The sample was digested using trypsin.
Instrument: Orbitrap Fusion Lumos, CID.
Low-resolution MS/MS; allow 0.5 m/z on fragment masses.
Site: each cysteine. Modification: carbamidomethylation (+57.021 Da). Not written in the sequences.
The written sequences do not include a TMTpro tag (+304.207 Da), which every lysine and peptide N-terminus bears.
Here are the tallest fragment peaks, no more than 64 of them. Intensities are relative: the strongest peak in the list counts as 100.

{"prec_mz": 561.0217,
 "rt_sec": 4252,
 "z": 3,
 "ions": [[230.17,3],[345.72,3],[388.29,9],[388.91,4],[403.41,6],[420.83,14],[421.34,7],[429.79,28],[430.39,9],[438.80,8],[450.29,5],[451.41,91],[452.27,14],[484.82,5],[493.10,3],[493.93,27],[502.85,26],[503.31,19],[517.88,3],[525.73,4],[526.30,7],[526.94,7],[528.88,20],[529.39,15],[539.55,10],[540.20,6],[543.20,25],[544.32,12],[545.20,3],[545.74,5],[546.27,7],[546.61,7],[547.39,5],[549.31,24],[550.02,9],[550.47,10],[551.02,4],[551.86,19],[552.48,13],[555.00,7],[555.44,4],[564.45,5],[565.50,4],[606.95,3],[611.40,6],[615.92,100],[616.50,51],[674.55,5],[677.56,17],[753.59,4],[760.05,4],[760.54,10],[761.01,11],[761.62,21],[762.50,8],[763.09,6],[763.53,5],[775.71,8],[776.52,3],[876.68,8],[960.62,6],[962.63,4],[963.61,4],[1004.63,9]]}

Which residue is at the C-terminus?
Lysine, K.

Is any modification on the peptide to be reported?
Negative.

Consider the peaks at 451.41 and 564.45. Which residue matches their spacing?
A difference of 113.04 is observed; it matches leucine or isoleucine (L/I), residue mass 113.08.

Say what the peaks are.
451.41	y1 +K
564.45	y2 +I
677.56	y3 +L
403.41	y4++ +Q
674.55	b3 +LQQ
775.71	b4 +T
388.29	b4++
876.68	b5 +T
438.80	b5++
1004.63	b6 +Q
502.85	b6++
615.92	b8++ +LI
529.39	b2-NH3
429.79	b5-H2O++
493.93	b6-H2O++
452.27	y1 isotope
776.52	b4 isotope

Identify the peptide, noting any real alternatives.
LQQTTQLIK (prob. 99%)

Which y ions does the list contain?
y1, y2, y3 and y4.

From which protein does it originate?
Gamma-taxilin (TXLNG, Q9NUQ3), residues 308 to 316.

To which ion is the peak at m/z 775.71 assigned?
m/z 775.71 represents b4, namely the first 4 residues (LQQT), charge 1+.

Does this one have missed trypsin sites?
Count: 0.